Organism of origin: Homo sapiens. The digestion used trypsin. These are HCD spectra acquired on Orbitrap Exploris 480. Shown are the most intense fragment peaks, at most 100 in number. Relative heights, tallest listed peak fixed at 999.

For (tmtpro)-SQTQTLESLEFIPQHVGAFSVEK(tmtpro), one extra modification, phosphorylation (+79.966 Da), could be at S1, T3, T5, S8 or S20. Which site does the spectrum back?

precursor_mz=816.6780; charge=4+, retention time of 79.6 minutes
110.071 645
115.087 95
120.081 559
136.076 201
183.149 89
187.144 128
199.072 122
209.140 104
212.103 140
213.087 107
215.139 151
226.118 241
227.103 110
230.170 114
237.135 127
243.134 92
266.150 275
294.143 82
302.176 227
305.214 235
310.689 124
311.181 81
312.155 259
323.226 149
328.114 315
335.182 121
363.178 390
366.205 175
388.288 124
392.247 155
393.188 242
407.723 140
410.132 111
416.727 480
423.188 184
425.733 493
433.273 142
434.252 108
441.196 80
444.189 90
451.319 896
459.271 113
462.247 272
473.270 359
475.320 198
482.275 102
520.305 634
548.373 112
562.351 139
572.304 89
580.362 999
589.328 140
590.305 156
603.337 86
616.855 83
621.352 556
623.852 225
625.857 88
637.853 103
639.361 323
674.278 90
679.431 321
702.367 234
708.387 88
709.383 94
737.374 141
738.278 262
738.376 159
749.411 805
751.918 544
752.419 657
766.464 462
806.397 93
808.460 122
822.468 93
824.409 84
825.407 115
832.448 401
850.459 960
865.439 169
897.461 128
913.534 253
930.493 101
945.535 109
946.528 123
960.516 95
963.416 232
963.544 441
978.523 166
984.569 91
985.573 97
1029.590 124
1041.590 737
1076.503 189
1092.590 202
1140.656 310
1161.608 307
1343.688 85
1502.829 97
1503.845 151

The site that agrees with b5 at 850.459, b6 at 963.544 and b7 at 1092.590 is S8 and not T5. b3 at 621.352, b4 at 749.411 and b5 at 850.459: consistent with S8, not with T3. The assignment to S8 agrees with b2 at 520.305, b4 at 749.411 and b5 at 850.459, while the assignment to S1 does not. So it is S8: (tmtpro)-SQTQTLES(ph)LEFIPQHVGAFSVEK(tmtpro).

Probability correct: 99%
Fragment annotation: immonium H at 110.071 | immonium F at 120.081 | internal TL-CO at 187.144 | internal HV-CO at 209.140 | internal TL at 215.139 | internal PQ at 226.118 | internal HV at 237.135 | internal LE at 243.134 | cleaved tag at 305.214 | internal PQH at 363.178 | b1 at 392.247 | internal LES(ph) at 410.132 | y1 at 451.319 | internal PQHV at 462.247 | b2 at 520.305 | y2-H2O at 562.351 | y2 at 580.362 | internal PQHVGA at 590.305 | b3-H2O at 603.337 | b3 at 621.352 | y9 2+ at 639.361 | y3 at 679.431 | b4 at 749.411 | y11 2+ at 751.918 | y11 2+ iso1 at 752.419 | y4 at 766.464 | y12 2+ at 808.460 | a5 at 822.468 | b5-H2O at 832.448 | b5 at 850.459 | y5 at 913.534 | b6-H2O at 945.535 | b6 at 963.544 | y6 at 984.569 | y6 iso1 at 985.573 | y7 at 1041.590 | b7 at 1092.590 | y8 at 1140.656 | b8-H3PO4 at 1161.608 | y11 at 1502.829 | y11 iso1 at 1503.845